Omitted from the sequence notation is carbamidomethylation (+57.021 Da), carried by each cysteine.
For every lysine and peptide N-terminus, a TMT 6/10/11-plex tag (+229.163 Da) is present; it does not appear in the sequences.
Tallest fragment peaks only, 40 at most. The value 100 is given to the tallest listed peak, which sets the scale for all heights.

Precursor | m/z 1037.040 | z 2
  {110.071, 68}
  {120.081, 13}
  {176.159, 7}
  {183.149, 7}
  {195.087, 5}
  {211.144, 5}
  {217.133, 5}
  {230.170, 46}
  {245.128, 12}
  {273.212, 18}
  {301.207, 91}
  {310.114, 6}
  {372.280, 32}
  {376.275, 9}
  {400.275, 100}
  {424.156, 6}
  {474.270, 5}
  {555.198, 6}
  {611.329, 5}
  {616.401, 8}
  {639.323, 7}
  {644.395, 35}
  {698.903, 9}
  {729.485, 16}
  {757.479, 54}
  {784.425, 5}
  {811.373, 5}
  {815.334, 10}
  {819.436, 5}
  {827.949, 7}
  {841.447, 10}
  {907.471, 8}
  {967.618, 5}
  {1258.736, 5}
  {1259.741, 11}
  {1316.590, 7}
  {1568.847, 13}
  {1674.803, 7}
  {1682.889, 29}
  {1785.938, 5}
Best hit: AVPFIPISGFHGDNMLE (99%)
Modifications: only the fixed ones
Molecular formula: C93[13C]4H146N21[15N]O26S
Calculated mass: 2072.0604 Da
Bond coverage: 8 of 16
Fragment matches:
  {110.071, 68} imm. H
  {120.081, 13} imm. F
  {176.159, 7} none
  {183.149, 7} int IP-CO
  {195.087, 5} int HG
  {211.144, 5} int IP
  {217.133, 5} int PF-CO
  {230.170, 46} intact tag
  {245.128, 12} int PF
  {273.212, 18} a1
  {301.207, 91} b1
  {310.114, 6} int HGD
  {372.280, 32} a2
  {376.275, 9} none
  {400.275, 100} b2
  {424.156, 6} int HGDN
  {474.270, 5} none
  {555.198, 6} none
  {611.329, 5} none
  {616.401, 8} a4
  {639.323, 7} int PISGFH
  {644.395, 35} b4
  {698.903, 9} none
  {729.485, 16} a5
  {757.479, 54} b5
  {784.425, 5} b13^2+
  {811.373, 5} none
  {815.334, 10} y7
  {819.436, 5} none
  {827.949, 7} none
  {841.447, 10} b14^2+
  {907.471, 8} none
  {967.618, 5} b7
  {1258.736, 5} b10
  {1259.741, 11} none
  {1316.590, 7} y12
  {1568.847, 13} none
  {1674.803, 7} none
  {1682.889, 29} none
  {1785.938, 5} none

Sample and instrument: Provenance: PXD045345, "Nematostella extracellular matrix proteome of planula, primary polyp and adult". Taxon: Nematostella vectensis. Conditions of this sample: material: decellularized mesoglea (extracellular matrix). Proteins were subjected to digestion with trypsin. The instrument used was Q Exactive.